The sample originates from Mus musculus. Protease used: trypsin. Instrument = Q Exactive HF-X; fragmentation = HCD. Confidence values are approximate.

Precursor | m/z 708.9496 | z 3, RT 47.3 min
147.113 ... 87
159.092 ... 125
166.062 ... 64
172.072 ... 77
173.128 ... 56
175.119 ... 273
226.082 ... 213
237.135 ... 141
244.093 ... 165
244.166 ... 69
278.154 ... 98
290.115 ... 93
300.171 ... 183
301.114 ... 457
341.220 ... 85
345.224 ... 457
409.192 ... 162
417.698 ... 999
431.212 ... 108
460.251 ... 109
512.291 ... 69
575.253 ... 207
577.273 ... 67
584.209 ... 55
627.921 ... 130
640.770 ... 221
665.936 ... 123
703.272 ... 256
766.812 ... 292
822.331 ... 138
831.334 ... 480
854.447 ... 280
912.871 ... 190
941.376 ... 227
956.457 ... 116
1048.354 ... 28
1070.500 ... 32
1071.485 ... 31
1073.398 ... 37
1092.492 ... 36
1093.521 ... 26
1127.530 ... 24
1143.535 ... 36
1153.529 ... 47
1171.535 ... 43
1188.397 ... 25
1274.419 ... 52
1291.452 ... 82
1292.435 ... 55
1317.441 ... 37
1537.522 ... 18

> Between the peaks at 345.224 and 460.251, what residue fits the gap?
The match is aspartate (D): gap 115.027, residue mass 115.027.

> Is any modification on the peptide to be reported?
Yep: acetylation on the N-terminus.

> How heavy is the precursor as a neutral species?
Neutral mass: 2123.827 Da; formula: (m/z − 1.00728) × 3.

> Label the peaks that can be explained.
y1 = 175.119, y3 = 345.224, y4 = 460.251, y7^2+ = 417.698, y10^2+ = 575.253, y11^2+ = 640.770, y13^2+ = 766.812, y14^2+ = 831.334, y15^2+ = 912.871, y16^2+ = 941.376, y16^3+ = 627.921, y17^3+ = 665.936, b2 = 244.093, b3 = 301.114, b11 = 1291.452, y14-H2O^2+ = 822.331, b2-H2O = 226.082, b11-NH3 = 1274.419, p-NH3^3+ = 703.272, internal NG = 172.072

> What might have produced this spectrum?
[Acetyl]-SNGYEDHMAEDCRDDIGR [99%]